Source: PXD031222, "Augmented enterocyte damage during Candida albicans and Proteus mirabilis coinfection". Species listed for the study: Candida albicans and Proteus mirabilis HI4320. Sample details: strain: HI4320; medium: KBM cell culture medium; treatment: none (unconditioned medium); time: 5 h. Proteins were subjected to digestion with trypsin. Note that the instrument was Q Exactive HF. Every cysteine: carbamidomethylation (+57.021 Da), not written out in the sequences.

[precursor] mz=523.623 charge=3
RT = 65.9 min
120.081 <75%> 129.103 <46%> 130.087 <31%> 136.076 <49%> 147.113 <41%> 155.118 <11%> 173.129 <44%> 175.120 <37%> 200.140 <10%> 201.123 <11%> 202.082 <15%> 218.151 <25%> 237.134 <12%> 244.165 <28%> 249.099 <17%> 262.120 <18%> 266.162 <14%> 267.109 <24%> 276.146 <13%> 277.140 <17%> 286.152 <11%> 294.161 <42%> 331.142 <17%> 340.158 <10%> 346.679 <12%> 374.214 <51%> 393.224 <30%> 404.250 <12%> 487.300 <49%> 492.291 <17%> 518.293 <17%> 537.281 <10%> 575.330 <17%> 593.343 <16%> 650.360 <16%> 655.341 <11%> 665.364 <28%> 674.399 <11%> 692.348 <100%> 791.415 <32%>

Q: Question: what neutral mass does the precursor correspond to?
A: 1567.847 Da [(m/z − 1.00728) × 3].

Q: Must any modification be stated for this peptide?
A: No modification to report.

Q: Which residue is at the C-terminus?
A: K, that is, lysine.

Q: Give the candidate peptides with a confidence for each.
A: HRPSVDVLFNSVAK [high]

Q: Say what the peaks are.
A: 120.081 [imm(F)]; 129.103 [y1-H2O]; 130.087 [y1-NH3]; 147.113 [y1]; 200.140 [y2-H2O]; 201.123 [y2-NH3]; 218.151 [y2]; 277.140 [b2-NH3]; 346.679 [b6++]; 404.250 [y4]; 518.293 [y5]; 665.364 [y6]; 692.348 [b6]; 791.415 [b7]
Further peaks fit a co-eluting peptide: GVHVVTVNDYLAQR, charge 3, m/z 524.28; its peaks: 175.120 [y1]; 374.214 [y3]; 393.224 [b4]; 487.300 [y4]; 492.291 [b5]; 593.343 [b6]; 650.360 [y5]